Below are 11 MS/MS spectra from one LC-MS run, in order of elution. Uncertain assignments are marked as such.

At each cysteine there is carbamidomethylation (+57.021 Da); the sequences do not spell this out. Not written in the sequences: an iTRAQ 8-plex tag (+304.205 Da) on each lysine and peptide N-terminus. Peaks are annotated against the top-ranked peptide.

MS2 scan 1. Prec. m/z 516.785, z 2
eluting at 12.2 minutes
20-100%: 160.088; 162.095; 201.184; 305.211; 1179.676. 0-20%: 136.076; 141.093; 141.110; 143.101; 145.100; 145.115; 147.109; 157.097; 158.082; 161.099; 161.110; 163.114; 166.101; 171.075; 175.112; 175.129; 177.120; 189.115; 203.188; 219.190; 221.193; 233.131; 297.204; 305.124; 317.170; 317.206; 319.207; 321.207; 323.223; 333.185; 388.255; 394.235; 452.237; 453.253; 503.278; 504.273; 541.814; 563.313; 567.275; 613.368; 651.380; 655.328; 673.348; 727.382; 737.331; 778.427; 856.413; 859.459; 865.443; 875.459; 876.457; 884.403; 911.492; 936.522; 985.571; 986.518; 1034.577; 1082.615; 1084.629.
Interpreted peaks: nothing assigned
First choice: unknown
Measured neutral mass: 1031.555 Da

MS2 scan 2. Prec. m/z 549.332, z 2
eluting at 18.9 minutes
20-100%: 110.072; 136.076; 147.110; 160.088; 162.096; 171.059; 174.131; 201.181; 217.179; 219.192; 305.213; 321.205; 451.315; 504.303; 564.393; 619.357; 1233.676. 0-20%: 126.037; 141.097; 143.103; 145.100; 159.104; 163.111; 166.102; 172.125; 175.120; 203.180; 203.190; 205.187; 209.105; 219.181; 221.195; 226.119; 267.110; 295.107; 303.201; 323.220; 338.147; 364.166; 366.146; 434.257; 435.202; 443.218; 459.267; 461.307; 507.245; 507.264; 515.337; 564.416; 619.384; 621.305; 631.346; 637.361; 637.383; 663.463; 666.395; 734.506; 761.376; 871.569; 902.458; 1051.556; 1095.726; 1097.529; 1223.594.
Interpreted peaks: nothing assigned
First choice: unassigned
Measured neutral mass: 1096.649 Da

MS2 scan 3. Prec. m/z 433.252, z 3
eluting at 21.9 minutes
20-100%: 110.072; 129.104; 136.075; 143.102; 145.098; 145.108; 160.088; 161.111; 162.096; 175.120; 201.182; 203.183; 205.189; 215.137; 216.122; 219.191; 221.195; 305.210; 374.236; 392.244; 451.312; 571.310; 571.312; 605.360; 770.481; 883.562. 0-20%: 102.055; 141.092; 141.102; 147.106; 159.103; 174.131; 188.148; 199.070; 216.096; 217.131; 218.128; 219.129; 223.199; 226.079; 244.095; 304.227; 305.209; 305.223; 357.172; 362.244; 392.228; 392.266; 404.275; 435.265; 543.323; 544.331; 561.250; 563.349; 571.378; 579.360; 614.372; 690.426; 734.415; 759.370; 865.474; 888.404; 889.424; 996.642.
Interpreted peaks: nothing assigned
First choice: unknown
Measured neutral mass: 1296.734 Da

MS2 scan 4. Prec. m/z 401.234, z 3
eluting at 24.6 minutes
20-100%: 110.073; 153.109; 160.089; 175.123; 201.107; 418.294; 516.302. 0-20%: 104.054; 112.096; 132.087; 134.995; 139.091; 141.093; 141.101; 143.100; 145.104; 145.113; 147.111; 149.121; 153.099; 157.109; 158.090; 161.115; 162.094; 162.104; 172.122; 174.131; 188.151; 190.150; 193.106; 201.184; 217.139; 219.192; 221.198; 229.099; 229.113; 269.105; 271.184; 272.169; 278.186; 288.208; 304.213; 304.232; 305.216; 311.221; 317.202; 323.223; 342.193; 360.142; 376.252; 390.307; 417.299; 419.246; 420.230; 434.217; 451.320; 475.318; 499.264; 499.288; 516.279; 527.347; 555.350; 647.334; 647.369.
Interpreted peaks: 175.123 (y1 +R); 288.208 (y2 +L); 419.246 (y3 +M); 516.302 (y4 +P); 647.334 (y5 +M); 418.294 (b1 +L); 555.350 (b2 +H); 278.186 (b2^2+); 157.109 (y1-H2O); 158.090 (y1-NH3); 499.264 (y4-NH3); 390.307 (a1); 360.142 (MPM internal); 104.054 (M immonium); 110.073 (H immonium); 305.216 (cleaved tag)
First choice: LHMPMLR, 0.70
Measured neutral mass: 1200.680 Da

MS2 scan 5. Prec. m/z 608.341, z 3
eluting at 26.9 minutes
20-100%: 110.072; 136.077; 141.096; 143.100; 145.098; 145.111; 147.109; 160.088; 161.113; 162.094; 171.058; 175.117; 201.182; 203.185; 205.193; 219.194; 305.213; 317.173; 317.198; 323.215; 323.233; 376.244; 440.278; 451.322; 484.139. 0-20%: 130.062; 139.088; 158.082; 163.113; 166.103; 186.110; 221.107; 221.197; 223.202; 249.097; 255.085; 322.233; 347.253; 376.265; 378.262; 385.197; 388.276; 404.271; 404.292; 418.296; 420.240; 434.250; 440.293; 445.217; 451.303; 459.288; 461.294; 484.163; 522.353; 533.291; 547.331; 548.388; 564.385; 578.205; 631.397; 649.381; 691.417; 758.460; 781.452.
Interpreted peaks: nothing assigned
First choice: no reliable match
Measured neutral mass: 1822.001 Da

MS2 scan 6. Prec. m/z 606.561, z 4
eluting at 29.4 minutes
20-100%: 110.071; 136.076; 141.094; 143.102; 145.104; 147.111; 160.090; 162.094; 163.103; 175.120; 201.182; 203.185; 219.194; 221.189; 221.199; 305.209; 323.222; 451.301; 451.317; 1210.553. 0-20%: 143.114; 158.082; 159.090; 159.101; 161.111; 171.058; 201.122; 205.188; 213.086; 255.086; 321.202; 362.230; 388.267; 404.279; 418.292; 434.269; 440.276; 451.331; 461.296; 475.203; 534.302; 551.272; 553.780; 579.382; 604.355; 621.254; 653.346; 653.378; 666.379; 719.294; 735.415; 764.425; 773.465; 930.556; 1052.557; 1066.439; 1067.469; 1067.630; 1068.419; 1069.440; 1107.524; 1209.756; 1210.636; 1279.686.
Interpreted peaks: nothing assigned
First choice: unknown
Measured neutral mass: 2422.215 Da

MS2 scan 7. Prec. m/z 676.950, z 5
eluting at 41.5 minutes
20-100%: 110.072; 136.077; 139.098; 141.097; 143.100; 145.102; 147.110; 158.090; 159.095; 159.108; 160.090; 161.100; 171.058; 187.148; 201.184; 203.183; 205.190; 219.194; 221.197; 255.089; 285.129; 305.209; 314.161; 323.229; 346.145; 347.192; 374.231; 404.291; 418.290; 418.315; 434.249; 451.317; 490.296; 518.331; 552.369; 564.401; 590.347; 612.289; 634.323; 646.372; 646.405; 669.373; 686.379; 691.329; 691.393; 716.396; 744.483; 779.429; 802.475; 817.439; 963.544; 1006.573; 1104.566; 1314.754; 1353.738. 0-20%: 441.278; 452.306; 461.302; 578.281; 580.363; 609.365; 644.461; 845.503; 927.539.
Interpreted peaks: nothing assigned
First choice: no peptide assigned
Measured neutral mass: 3379.714 Da

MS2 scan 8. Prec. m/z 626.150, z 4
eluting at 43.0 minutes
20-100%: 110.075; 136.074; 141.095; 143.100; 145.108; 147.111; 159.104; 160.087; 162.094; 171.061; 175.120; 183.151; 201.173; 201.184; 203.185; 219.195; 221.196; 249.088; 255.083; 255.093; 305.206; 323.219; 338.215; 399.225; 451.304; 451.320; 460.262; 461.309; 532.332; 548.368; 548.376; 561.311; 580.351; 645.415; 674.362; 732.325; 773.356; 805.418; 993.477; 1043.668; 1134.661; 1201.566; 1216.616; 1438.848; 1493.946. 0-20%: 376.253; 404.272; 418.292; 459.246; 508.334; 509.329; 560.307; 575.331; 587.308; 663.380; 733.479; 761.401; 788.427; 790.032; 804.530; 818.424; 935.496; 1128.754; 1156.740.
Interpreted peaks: nothing assigned
First choice: not identified
Measured neutral mass: 2500.571 Da

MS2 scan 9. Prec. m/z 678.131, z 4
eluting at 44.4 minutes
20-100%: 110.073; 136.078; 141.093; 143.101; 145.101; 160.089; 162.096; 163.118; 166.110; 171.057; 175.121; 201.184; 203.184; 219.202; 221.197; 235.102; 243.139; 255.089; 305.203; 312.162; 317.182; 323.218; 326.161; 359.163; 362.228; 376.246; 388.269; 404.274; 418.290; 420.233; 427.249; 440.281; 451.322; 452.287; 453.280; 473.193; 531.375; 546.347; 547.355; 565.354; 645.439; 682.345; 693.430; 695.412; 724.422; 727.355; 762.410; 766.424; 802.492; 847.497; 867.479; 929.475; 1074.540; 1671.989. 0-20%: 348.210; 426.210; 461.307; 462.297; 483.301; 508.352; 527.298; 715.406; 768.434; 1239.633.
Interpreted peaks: nothing assigned
First choice: unknown
Measured neutral mass: 2708.495 Da

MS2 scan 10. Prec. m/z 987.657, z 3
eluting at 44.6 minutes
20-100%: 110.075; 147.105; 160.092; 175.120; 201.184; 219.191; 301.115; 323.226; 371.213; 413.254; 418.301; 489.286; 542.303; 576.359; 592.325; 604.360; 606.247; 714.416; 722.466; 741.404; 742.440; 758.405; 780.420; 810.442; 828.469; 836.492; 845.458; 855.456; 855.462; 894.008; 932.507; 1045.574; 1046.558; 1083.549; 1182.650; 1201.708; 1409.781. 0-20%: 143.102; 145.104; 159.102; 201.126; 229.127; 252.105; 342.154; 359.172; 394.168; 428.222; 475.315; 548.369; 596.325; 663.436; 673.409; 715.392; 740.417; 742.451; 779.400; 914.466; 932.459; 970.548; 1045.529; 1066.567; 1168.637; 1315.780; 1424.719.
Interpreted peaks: nothing assigned
First choice: not identified
Measured neutral mass: 2959.949 Da

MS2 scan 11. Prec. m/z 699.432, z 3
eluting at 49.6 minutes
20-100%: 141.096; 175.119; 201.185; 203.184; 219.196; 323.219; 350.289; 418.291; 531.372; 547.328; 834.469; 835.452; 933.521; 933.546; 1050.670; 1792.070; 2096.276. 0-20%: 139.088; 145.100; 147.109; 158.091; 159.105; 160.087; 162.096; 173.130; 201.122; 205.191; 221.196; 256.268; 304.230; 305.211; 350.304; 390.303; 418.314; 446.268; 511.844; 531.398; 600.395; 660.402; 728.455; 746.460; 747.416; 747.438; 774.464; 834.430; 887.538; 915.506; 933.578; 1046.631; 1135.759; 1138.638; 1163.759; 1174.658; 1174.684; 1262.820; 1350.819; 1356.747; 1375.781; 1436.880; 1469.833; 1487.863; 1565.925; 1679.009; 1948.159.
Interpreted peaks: nothing assigned
First choice: unidentified
Measured neutral mass: 2095.274 Da

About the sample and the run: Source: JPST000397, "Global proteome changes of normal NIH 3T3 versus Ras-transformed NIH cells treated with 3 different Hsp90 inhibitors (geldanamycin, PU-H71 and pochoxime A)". The material is from Mus musculus. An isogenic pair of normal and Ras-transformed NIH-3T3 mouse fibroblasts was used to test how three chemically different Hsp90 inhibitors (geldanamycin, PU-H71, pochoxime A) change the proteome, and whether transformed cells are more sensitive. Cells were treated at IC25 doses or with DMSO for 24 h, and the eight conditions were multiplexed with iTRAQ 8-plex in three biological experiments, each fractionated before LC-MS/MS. The sample: material: cultured fibroblast cells; time: 24 h treatment; medium: DMEM with 10% fetal bovine serum; mixed in run: normal NIH-3T3 and Ras-transformed NIH-3T3 cells treated with vehicle (DMSO), geldanamycin, PU-H71 or pochoxime A. For digestion, trypsin was used. Mass spectrometer: TripleTOF 5600.